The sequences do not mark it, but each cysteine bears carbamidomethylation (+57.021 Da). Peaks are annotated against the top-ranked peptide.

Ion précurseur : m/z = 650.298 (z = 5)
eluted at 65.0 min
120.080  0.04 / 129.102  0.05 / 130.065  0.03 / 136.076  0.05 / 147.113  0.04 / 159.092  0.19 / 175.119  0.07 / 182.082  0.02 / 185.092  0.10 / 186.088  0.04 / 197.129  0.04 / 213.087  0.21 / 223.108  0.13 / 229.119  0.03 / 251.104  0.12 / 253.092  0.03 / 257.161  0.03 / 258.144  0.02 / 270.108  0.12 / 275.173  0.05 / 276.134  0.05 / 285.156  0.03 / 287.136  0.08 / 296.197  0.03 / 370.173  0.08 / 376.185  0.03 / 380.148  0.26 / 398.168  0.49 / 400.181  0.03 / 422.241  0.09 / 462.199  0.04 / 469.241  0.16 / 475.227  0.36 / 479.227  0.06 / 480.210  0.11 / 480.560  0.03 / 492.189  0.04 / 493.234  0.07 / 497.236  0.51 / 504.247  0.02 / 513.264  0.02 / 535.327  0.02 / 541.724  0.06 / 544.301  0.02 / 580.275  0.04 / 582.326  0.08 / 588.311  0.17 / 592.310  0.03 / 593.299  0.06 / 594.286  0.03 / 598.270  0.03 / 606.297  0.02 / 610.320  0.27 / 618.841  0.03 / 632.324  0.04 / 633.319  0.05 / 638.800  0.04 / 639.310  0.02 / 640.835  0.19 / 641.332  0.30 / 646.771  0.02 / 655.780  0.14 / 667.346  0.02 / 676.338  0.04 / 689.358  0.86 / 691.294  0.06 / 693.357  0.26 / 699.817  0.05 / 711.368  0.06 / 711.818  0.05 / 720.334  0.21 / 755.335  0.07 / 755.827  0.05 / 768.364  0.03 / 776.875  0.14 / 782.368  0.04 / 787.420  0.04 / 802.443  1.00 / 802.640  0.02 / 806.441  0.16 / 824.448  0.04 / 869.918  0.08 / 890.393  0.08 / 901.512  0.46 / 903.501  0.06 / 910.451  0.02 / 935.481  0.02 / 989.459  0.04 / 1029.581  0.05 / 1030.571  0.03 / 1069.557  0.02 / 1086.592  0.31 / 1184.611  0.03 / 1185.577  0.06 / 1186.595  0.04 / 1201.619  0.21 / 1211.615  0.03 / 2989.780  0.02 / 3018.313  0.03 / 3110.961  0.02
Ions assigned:
y1	175.119
y5	667.346
y6	782.368
y7	910.451
y10++	638.800
y11++	720.334
y11+++	480.560
y12++	776.875
y13++	869.918
y13+++	580.275
b2	253.092
b8++	492.189
b9++	541.724
b10++	598.270
b11++	655.780
b12++	691.294
b13++	755.335
y11-NH3++	711.818
y12-NH3++	768.364
b11-H2O++	646.771
immonium Y	136.076
immonium W	159.092
Call: DHM[+15.9949]VTMHDVLDAQWLYDNHKDESYLR
How sure: 0.65
Other possibilities: DHMVTM[+15.9949]HDVLDAQWLYDNHKDESYLR 0.25
The peaks do not settle the modification site.
Source protein: H/ACA ribonucleoprotein complex subunit DKC1 (Dkc1, Q9ESX5)
Location: 258-283

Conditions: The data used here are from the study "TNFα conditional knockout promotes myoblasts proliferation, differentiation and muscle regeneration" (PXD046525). The sample analysed here came from Mus musculus. Experimental condition: material: primary myoblasts; genotype: floxed control (Tnf flox); time: 2 days differentiation; extract: nuclear protein fraction. The protease used was trypsin. MS instrument: Orbitrap Exploris 480 | fragmentation: HCD.